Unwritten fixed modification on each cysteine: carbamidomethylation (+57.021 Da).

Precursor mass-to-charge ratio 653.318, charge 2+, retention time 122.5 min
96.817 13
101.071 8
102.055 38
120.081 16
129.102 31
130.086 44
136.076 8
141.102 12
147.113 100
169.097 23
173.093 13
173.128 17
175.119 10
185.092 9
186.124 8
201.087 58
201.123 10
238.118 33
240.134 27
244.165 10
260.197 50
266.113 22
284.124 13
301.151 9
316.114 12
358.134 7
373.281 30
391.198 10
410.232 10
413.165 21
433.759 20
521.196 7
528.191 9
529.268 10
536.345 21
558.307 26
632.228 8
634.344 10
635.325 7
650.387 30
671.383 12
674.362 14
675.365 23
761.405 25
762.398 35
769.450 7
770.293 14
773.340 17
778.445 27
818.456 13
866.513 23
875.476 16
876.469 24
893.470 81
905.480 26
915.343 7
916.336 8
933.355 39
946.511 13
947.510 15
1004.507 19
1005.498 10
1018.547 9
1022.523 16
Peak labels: 147.113 is y(1); 260.197 is y(2); 373.281 is y(3); 536.345 is y(4); 650.387 is y(5); 778.445 is y(6); 893.470 is y(7); 1022.523 is y(8); 284.124 is b(3); 413.165 is b(4); 528.191 is b(5); 770.293 is b(7); 933.355 is b(8); 129.102 is y(1)-H2O; 130.086 is y(1)-NH3; 1004.507 is y(8)-H2O; 1005.498 is y(8)-NH3; 266.113 is b(3)-H2O; 915.343 is b(8)-H2O; 916.336 is b(8)-NH3; 185.092 is a(2); 173.093 is TA internal; 201.087 is AE internal; 316.114 is AED internal; 358.134 is DQN internal; 391.198 is NYL internal; 521.196 is DQNY internal; 101.071 is immonium Q; 102.055 is immonium E; 136.076 is immonium Y
Leading candidate: [-17.0265]-QTAEDQNYLIK
ID confidence: 0.99
Formula: C57H88N14O21
Cleavages seen: 8 of 10
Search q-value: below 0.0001
Measured neutral mass: 1304.621 Da

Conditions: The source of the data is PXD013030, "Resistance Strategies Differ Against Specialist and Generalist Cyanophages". Recorded for this sample: organism: Synechococcus; treatment: uninfected. The proteins were cleaved with trypsin. The spectra come from Q Exactive, and fragmentation was by HCD.